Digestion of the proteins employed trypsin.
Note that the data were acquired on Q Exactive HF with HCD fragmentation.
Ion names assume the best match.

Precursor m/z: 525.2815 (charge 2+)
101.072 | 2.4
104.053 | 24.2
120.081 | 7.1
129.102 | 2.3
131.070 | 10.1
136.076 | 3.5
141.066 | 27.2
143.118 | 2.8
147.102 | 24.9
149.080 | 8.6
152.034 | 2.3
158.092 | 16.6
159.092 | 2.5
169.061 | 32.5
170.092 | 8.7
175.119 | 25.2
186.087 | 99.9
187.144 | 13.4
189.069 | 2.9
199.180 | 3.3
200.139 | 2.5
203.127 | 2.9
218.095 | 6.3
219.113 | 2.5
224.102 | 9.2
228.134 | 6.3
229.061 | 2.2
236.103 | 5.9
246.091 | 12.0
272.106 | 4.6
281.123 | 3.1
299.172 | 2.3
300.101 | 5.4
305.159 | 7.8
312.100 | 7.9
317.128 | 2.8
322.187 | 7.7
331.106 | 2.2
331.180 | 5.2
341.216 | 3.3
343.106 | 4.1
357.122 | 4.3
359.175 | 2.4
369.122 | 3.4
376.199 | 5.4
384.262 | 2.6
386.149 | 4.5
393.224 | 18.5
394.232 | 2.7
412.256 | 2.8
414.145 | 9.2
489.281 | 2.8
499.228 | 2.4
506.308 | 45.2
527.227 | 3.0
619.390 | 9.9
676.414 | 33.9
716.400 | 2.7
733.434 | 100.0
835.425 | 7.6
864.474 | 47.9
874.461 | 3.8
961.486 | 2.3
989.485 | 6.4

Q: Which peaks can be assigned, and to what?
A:
ion	m/z
immonium M	104.053
immonium F	120.081
a(2)	158.092
b(2)-NH3	169.061
y(1)	175.119
b(2)	186.087
internal MG	189.069
internal NM-CO	218.095
internal AF	219.113
internal GGI	228.134
internal NM	246.091
b(3)-NH3	300.101
y(2)-NH3	305.159
b(3)	317.128
y(2)	322.187
internal GGIL	341.216
b(4)-NH3	357.122
internal MGGI	359.175
y(3)-NH3	376.199
y(3)	393.224
b(5)-NH3	414.145
y(4)-NH3	489.281
y(4)	506.308
b(6)-NH3	527.227
y(5)	619.390
y(6)	676.414
y(7)	733.434
y(8)	864.474
y(9)-NH3	961.486

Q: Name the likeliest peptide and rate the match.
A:
- ANMGGILAFR, 99%

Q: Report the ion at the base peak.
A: At m/z 733.434 the ion is y(7), which denotes the last 7 residues (GGILAFR), charge 1+.